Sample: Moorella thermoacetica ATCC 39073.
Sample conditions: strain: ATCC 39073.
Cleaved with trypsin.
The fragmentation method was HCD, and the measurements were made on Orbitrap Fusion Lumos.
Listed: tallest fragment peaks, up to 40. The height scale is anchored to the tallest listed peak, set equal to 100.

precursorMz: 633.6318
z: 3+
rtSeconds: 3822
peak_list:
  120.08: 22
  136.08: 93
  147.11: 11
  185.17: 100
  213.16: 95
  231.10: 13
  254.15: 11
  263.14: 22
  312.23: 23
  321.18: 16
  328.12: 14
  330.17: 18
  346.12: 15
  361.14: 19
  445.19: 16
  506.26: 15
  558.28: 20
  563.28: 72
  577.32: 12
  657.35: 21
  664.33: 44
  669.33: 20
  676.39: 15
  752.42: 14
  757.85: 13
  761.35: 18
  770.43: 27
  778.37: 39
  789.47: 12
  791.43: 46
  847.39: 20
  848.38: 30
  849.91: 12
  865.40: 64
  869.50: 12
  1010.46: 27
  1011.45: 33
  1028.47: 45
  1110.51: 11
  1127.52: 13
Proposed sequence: unidentified
Precursor neutral mass: 1897.874 Da